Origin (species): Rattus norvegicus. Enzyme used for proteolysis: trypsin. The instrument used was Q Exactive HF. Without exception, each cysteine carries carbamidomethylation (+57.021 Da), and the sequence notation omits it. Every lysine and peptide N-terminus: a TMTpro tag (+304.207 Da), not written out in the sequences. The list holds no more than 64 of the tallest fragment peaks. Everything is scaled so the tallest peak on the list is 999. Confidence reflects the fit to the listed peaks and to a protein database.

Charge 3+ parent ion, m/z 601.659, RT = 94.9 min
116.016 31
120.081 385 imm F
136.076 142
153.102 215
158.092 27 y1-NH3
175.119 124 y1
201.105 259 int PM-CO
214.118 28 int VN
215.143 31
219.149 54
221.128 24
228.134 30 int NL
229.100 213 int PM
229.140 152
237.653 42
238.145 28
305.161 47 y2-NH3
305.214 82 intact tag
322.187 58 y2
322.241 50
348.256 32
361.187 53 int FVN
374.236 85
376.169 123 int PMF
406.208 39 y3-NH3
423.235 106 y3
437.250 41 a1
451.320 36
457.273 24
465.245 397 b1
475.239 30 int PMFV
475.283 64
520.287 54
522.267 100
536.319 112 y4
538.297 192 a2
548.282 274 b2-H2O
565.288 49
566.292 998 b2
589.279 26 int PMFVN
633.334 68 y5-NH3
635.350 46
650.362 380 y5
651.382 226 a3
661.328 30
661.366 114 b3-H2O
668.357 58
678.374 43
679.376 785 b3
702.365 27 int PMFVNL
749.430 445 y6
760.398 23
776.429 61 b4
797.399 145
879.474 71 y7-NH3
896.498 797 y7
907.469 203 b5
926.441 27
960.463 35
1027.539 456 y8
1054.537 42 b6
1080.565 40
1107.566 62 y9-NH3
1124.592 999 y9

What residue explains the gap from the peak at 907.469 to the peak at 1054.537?
gap=147.068; residue=phenylalanine (F); residue mass=147.068

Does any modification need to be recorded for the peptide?
The answer is no.

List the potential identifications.
CTLPMFVNLTFR (0.99)

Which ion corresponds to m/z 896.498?
The peak at m/z 896.498 is y7: the last 7 residues (FVNLTFR), charge 1+.

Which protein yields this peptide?
NACHT and WD repeat domain containing 2 (Nwd2, A0A0G2JZT1), residues 619 to 630.